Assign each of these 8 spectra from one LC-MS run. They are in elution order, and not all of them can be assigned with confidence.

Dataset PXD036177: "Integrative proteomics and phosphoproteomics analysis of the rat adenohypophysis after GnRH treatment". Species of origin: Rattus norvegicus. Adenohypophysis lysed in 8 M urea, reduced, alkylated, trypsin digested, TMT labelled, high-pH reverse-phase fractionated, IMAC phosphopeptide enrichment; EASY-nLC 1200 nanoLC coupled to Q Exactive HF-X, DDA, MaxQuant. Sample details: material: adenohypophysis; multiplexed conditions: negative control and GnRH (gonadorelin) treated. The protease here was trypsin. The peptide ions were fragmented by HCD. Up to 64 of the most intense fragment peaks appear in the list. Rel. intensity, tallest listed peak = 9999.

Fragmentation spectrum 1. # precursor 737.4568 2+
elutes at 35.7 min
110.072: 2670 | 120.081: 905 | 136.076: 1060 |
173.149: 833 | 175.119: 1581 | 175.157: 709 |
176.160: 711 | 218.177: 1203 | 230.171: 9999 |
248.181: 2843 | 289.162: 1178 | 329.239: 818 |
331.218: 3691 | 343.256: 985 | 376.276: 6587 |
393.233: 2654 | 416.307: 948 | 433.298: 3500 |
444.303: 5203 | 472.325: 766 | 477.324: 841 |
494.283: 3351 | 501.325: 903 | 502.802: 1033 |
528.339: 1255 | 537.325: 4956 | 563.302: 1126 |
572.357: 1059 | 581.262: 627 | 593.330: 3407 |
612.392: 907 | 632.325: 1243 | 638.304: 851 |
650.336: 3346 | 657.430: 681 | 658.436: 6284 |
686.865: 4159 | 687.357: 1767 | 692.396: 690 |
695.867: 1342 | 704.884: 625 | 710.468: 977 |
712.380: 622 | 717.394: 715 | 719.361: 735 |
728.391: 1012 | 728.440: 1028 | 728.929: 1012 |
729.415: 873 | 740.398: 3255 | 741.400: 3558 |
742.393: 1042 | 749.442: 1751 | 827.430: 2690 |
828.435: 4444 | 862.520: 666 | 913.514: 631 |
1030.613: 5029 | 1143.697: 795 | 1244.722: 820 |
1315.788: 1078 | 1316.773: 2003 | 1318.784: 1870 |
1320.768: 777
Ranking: {"[TMT6plex]-TLPALGSQTK[TMT6plex]": "98%"}
Molecular formula: C60[13C]8H118N14[15N]2O19
Monoisotopic mass: 1472.8968 Da
Cleavages seen: 6 of 9
Species: Rattus norvegicus
Peak labels:
230.171,cleaved tag
376.276,y1
444.303,b2
1030.613,y8
331.218,b1
749.442,y5
572.357,y9^2
416.307,a2
612.392,b4
477.324,y2
1143.697,y9
862.520,y6

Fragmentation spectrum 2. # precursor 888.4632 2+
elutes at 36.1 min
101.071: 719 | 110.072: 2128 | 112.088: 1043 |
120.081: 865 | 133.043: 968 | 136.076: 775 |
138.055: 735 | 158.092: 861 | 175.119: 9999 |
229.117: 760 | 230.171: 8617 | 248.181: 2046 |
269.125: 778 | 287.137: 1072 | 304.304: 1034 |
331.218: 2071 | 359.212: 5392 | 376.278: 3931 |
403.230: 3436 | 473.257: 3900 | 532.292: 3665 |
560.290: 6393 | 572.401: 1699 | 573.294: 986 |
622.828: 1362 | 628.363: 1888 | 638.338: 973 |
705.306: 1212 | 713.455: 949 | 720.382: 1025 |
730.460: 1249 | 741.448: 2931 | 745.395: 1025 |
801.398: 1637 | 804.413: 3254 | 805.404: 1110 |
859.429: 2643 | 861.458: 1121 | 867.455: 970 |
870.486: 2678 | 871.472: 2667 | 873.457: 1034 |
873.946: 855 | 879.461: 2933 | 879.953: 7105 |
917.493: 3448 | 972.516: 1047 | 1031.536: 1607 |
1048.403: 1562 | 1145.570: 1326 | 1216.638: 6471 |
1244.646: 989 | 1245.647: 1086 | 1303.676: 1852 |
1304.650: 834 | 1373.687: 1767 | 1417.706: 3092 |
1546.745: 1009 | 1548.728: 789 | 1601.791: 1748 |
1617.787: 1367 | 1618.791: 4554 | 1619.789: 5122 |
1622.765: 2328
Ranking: {"[TMT6plex]-ENSPFINNVEVER": "99%"}
Molecular formula: C74[13C]4H123N20[15N]O26
Monoisotopic mass: 1774.9053 Da
Cleavages seen: 10 of 12
Species: Rattus norvegicus
Peak labels:
175.119,y1
230.171,cleaved tag
879.953,precursor-NH3^2
1216.638,y10
560.290,b3
359.212,b1
473.257,b2
532.292,a3
917.493,b6
403.230,y3
804.413,b5
1417.706,y12
879.461,precursor-H2O^2
859.429,y7
331.218,a1
1303.676,y11
1373.687,b10
1601.791,b12
1031.536,b7
1145.570,b8
1245.647,b9 13C
287.137,y2-NH3
972.516,y8
112.088,imm R-NH3
745.395,y6
1244.646,b9
120.081,imm F
158.092,y1-NH3
229.117,VE internal

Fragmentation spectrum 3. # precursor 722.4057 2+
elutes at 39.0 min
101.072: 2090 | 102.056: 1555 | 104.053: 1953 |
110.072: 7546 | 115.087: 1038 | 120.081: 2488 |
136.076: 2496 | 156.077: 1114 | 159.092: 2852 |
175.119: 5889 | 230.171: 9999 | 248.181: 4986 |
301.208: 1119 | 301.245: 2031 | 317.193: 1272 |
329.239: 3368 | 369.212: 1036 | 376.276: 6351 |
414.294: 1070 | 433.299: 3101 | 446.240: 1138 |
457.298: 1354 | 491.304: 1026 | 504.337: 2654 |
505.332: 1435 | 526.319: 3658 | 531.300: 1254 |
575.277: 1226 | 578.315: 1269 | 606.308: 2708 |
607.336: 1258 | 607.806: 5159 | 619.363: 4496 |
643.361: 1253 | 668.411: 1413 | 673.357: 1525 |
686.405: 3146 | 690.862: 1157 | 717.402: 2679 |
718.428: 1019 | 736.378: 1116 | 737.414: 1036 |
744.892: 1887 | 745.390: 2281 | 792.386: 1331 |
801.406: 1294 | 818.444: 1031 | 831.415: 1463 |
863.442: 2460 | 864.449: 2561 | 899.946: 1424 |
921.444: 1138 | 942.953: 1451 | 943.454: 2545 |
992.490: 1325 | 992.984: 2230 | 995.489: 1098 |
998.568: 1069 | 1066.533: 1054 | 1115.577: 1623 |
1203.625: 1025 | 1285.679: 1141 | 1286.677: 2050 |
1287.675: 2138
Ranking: {"[TMT6plex]-VQGLLEEEAAR": "85%", "another sequence or form": "15%"}
Molecular formula: C59[13C]4H107N16[15N]O21
Monoisotopic mass: 1442.7932 Da
Cleavages seen: 6 of 10
Species: Rattus norvegicus
Peak labels:
230.171,cleaved tag
175.119,y1
329.239,b1
101.072,imm Q
301.245,a1
1115.577,y10
102.056,imm E
457.298,b2
317.193,y3
575.277,y5
446.240,y4
998.568,b7
Likely interfering peptide: [TMT6plex]-VSDFGQMASGM[Oxidation]SVDAGK[TMT6plex] (3+, m/z 721.03): y1 376.276, y2 433.299, y3 504.337, b3 531.300, y4 619.363, y5 718.428, b6 863.442

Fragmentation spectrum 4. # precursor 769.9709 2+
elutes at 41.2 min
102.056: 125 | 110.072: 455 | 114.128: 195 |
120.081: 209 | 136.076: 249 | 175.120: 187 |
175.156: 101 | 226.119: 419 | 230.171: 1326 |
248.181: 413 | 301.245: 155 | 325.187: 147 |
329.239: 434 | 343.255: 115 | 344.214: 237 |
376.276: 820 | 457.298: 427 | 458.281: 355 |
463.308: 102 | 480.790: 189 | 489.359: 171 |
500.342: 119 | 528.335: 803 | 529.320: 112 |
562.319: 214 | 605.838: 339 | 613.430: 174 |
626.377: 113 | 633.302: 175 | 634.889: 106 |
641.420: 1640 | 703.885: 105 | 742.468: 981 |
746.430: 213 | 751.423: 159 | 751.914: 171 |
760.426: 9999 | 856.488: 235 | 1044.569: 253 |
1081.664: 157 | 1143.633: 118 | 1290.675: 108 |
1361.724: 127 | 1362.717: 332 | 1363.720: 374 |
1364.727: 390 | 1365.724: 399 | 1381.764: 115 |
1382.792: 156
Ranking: {"[TMT6plex]-LDIVHENLK[TMT6plex]": "35%", "[TMT6plex]-LDHLENVIK[TMT6plex]": "25%", "another sequence or form": "40%"}
Peak labels under the best match:
230.171,cleaved tag
376.276,y1
110.072,imm H
458.281,b2
489.359,y2
1081.664,y7
102.056,imm E
343.255,b1

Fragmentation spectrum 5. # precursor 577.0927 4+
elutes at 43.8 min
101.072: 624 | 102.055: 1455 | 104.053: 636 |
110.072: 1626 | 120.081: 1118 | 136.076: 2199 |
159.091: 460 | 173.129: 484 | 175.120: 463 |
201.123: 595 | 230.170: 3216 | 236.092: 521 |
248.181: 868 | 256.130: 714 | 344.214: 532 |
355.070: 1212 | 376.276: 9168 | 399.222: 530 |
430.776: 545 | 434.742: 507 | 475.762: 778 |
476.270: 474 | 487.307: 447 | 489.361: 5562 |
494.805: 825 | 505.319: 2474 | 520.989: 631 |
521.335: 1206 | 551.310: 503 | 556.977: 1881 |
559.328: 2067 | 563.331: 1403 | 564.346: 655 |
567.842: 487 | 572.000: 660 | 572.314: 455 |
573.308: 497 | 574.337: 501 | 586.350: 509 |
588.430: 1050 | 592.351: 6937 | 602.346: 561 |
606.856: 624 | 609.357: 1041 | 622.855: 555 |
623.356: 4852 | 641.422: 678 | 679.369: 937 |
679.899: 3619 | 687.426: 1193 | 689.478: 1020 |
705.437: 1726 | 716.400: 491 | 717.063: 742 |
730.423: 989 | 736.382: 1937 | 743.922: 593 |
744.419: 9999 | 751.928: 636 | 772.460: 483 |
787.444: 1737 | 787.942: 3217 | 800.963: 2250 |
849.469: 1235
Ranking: {"[TMT6plex]-K[TMT6plex]LC[Carbamidomethyl]QEQLELLSEK[TMT6plex]": "99%"}
Molecular formula: C93[13C]12H180N21[15N]3O30S
Monoisotopic mass: 2304.3332 Da
Cleavages seen: 10 of 12
Species: Rattus norvegicus
Peak labels:
744.419,b8^2
376.276,y1
592.351,y3
623.356,b6^2
679.899,b7^2
230.170,cleaved tag
505.319,y2
800.963,b9^2
559.328,b5^2
705.437,y4
102.055,imm E
687.426,y4-H2O
494.805,b4^2
101.072,imm Q
201.123,LS internal
430.776,b3^2
344.214,y4-H2O^2
574.337,y3-H2O
173.129,LS-CO internal
487.307,y2-H2O

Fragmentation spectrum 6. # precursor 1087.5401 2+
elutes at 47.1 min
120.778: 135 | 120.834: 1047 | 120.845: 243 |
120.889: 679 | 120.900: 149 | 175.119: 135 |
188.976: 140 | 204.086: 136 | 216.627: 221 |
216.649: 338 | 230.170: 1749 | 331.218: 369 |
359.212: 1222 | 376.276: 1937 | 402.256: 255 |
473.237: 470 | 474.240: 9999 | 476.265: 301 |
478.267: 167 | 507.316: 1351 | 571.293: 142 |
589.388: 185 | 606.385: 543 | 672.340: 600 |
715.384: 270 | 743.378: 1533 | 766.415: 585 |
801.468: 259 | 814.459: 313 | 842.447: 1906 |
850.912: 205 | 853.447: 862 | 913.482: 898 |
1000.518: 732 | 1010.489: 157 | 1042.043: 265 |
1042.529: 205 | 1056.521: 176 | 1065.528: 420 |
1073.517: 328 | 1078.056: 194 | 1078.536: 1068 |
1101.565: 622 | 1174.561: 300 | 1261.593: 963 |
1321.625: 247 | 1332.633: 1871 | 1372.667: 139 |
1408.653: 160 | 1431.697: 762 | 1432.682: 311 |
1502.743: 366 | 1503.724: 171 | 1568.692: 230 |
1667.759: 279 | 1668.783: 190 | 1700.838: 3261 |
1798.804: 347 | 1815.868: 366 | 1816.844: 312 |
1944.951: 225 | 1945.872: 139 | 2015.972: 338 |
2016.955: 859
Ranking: {"[TMT6plex]-EDPTAVAC[Carbamidomethyl]TFSC[Carbamidomethyl]VMK[TMT6plex]": "99%"}
Molecular formula: C87[13C]8H154N20[15N]2O29S3
Monoisotopic mass: 2173.0623 Da
Cleavages seen: 14 of 14
Species: Rattus norvegicus
Peak labels:
474.240,b2
1700.838,y13
376.276,y1
842.447,b6
1332.633,y9
230.170,cleaved tag
743.378,b5
507.316,y2
359.212,b1
1078.536,precursor-H2O^2
1261.593,y8
913.482,b7
853.447,y5
1431.697,y10
1000.518,y6
1101.565,y7
672.340,b4
766.415,y4
606.385,y3
331.218,a1
1502.743,y11
1815.868,y14
1798.804,b14
1073.517,b8
1174.561,b9
1667.759,b13
715.384,a5
1321.625,b10
1568.692,b12
1408.653,b11
571.293,b3

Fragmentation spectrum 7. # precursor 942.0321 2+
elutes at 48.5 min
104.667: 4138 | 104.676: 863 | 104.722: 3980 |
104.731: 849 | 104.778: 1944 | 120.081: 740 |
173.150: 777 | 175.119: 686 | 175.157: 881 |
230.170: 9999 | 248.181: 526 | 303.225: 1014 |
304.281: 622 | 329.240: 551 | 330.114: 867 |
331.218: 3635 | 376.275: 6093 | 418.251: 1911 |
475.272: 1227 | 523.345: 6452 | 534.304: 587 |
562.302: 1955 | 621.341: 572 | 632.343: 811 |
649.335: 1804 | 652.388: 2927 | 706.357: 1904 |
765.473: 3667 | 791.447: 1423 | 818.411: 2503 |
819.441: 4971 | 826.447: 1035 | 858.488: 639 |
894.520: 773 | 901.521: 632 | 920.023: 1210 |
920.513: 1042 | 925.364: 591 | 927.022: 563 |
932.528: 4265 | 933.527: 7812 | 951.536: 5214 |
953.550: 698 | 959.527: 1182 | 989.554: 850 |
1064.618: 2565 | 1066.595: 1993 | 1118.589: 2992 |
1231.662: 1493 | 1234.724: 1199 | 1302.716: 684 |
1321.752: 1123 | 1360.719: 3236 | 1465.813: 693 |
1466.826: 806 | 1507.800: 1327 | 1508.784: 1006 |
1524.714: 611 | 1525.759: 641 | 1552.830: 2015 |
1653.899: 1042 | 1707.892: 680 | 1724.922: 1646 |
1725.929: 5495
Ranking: {"[TMT6plex]-TSGSSGLLGELEFK[TMT6plex]": "99%"}
Molecular formula: C78[13C]8H141N17[15N]2O27
Monoisotopic mass: 1882.0453 Da
Cleavages seen: 13 of 13
Peak labels:
230.170,cleaved tag
933.527,precursor-NH3^2
523.345,y2
376.275,y1
951.536,y6
819.441,b7
932.528,b8
765.473,y4
331.218,b1
1360.719,b12
1118.589,b10
652.388,y3
1064.618,y7
1552.830,y13
562.302,b4
418.251,b2
706.357,b6
649.335,b5
1231.662,b11
791.447,a7
1507.800,b13
475.272,b3
1234.724,y9
1321.752,y10
303.225,a1
989.554,b9
1466.826,y12 13C
894.520,y5
120.081,imm F
1465.813,y12
621.341,a5

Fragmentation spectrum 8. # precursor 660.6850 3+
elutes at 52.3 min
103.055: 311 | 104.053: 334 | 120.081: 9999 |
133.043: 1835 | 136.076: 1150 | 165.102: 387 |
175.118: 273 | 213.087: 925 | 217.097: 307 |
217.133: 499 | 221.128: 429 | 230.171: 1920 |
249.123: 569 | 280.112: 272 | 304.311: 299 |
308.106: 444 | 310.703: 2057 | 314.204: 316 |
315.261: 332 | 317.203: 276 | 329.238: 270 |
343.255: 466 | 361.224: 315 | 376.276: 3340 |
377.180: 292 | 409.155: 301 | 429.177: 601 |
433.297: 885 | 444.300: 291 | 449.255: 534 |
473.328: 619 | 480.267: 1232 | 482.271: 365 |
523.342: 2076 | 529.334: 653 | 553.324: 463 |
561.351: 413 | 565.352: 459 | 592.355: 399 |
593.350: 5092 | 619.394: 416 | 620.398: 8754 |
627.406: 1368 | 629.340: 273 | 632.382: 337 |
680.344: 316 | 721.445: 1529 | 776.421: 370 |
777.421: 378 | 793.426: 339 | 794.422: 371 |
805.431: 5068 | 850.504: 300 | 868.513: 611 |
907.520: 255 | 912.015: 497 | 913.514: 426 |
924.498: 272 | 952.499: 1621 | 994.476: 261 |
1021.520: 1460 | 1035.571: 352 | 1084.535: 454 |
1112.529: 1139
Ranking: {"[TMT6plex]-SYLPDFC[Carbamidomethyl]FTPFK[TMT6plex]": "99%"}
Molecular formula: C90[13C]8H140N16[15N]2O23S
Monoisotopic mass: 1979.0269 Da
Cleavages seen: 10 of 11
Species: Rattus norvegicus
Peak labels:
120.081,imm F
620.398,y3
593.350,b3
805.431,b5
376.276,y1
523.342,y2
310.703,y3^2
230.171,cleaved tag
133.043,imm C(cam)
952.499,b6
721.445,y4
480.267,b2
136.076,imm Y
1112.529,b7
213.087,PD internal
868.513,y5
249.123,FT internal
565.352,a3
1084.535,a7
308.106,FC[Carbamidomethyl] internal
221.128,FT-CO internal
361.224,y4^2
409.155,C[Carbamidomethyl]FT internal
850.504,y5-H2O
317.203,b1
280.112,FC[Carbamidomethyl]-CO internal
924.498,a6